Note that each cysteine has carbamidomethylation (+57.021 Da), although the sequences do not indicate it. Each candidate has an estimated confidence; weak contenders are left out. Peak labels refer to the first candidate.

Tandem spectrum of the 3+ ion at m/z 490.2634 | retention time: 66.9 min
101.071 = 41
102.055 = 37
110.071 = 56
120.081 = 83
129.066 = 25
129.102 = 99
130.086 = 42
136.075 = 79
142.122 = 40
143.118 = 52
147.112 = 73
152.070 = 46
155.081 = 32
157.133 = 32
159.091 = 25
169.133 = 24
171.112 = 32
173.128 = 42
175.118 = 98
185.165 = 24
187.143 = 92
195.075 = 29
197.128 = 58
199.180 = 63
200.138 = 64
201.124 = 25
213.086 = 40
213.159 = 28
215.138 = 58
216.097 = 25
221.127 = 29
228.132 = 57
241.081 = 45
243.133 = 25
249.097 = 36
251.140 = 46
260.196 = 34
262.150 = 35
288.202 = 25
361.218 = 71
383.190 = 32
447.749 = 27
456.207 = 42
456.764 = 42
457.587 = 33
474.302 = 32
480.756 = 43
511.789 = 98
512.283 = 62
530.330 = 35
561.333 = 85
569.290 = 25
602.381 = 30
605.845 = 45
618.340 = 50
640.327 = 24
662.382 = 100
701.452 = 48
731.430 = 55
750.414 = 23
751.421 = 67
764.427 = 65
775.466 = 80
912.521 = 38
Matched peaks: imm. Q (101.071), a1 (102.055), imm. H (110.071), y1 (175.118), b2-H2O (241.081), y2 (262.150), y3 (361.218), y8++ (456.764), y4 (474.302), y9-H2O++ (511.789), y9-NH3++ (512.283), y5 (561.333), y11++ (605.845), y6 (662.382), y7 (775.466), y8 (912.521)
Sequence: EEAVQHLTSLVSR - 0.99
Modifications: none | Precursor error: +0.1 ppm | Explained intensity: 32% | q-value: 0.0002 | Stretches of unproven order: A3-Q5

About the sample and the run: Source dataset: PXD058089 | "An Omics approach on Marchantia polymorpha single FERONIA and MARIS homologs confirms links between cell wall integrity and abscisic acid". Species of origin: Marchantia polymorpha. The sample: run type: fraction series; material: thallus with rhizoids; pooled conditions: Tak-1, Tak-2, Mpfer-1, Mpmri-1; extract: strong cation exchange fractionation; fraction: SCX fraction 8. Proteolysis: trypsin. MS instrument: Q Exactive Plus | fragmentation: HCD.